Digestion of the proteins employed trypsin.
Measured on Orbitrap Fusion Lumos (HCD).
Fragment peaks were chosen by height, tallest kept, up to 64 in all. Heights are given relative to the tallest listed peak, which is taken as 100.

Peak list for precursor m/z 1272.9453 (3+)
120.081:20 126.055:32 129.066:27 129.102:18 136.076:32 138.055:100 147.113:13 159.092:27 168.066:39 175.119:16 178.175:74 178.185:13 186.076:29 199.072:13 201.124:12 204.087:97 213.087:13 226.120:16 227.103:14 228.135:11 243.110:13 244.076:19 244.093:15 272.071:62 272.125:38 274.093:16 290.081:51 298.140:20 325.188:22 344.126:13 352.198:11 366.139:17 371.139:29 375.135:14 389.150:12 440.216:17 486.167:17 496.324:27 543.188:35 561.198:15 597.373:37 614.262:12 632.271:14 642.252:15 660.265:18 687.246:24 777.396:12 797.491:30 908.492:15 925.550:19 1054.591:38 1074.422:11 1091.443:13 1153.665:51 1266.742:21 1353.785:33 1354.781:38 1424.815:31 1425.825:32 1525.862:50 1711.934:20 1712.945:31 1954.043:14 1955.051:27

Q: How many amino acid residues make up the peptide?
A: Peptide length = 34 residues.

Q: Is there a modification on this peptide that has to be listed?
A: Yes, it carries carbamidomethylation on C2.

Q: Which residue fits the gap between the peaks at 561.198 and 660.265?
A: Gap of 99.067 observed, consistent with residue mass 99.068 for valine (V).

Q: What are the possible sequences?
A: EC[+57.0215]VDGVLGGNDYNENNINQWTASIVEQSITHLVK (99%)

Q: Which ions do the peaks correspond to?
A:
y1: 147.11
y4: 496.32
y5: 597.37
y7: 797.49
y8: 925.55
y9: 1054.59
y10: 1153.67
y11: 1266.74
y12: 1353.79
y13: 1424.82
y14: 1525.86
y15: 1711.93
y17: 1954.04
b2: 290.08
b3: 389.15
b5: 561.20
b6: 660.27
y1-H2O: 129.10
b2-H2O: 272.07
b3-H2O: 371.14
b4-H2O: 486.17
b5-H2O: 543.19
b6-H2O: 642.25
a6: 632.27
int. SI: 201.12
int. NI: 228.14
int. NQ: 243.11
int. NE: 244.09
int. VDG: 272.13
int. ITH: 352.20
int. C[+57.0215]VD: 375.14
imm Y: 136.08
imm W: 159.09
y12 M+1: 1354.78
y13 M+1: 1425.83
y15 M+1: 1712.95
y17 M+1: 1955.05

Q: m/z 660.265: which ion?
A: Ion b6 is the peak at m/z 660.265: the first 6 residues (ECVDGV), charge 1+.

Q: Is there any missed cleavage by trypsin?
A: Missed sites: 0.